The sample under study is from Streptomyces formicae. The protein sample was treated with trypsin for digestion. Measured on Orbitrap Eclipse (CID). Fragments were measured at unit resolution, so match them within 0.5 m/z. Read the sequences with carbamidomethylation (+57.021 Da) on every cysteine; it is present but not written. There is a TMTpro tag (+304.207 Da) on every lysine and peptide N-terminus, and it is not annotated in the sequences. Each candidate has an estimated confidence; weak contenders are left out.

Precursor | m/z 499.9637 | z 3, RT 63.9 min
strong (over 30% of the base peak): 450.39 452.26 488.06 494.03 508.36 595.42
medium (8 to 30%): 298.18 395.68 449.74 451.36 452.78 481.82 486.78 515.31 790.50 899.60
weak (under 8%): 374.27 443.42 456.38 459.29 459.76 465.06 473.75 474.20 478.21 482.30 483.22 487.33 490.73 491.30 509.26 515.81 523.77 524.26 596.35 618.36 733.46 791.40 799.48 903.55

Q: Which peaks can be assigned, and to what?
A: 451.36: y1 +K, 508.36: y2 +G, 595.42: y3 +S, 298.18: y3²⁺, 618.36: b3 +ELA, 733.46: b4 +D, 790.50: b5 +G, 395.68: b5²⁺, 903.55: b6 +L, 452.26: b6²⁺, 443.42: b6-H2O²⁺, 486.78: b7-H2O²⁺, 515.31: b8-H2O²⁺, 494.03: p-H2O³⁺, 509.26: y2 13C, 596.35: y3 13C, 791.40: b5 13C

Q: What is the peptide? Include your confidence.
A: ELADGLSGK
Reliability: confident, 99%

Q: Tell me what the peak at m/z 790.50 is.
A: The peak at m/z 790.50 is the ion b5, which here means the first 5 residues (ELADG), charge 1+.

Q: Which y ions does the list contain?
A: y1, y2 and y3.

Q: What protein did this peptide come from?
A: DUF3558 domain-containing protein (KY5_4573c, A0A291QD14), residues 303 to 311.

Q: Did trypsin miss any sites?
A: No missed sites.